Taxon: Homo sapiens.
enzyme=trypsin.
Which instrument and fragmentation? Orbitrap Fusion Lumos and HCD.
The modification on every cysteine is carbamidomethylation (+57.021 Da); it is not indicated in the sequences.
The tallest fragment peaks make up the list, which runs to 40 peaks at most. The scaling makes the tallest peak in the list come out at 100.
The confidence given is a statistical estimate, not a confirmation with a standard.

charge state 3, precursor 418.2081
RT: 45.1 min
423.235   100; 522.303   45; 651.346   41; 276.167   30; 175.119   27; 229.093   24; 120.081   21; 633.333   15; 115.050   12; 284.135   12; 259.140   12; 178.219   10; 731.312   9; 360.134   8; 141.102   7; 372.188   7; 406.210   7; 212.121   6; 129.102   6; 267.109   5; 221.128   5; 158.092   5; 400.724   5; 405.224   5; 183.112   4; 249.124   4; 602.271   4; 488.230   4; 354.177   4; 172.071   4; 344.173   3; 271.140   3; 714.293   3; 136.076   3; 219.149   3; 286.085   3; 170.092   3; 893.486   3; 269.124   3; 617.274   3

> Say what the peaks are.
y(1) (175.119), y(2) (276.167), y(3) (423.235), y(3)^2 (212.121), y(4) (522.303), y(5) (651.346), y(6) (893.486), b(2) (115.050), b(3) (229.093), b(4) (360.134), b(5) (602.271), b(6) (731.312), y(1)-NH3 (158.092), y(2)-NH3 (259.140), y(3)-H2O (405.224), y(3)-NH3 (406.210), y(5)-H2O (633.333), b(6)-NH3 (714.293), int. GN (172.071), int. FT-CO (221.128), int. FT (249.124), int. K(gg)E-H2O (354.177), int. K(gg)E (372.188), int. NMK(gg) (488.230), int. NMK(gg)E (617.274), Imm-F (120.081)

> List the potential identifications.
GGNMK(gg)EVFTR (0.99)

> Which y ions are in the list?
y1, y2, y3, y4, y5 and y6.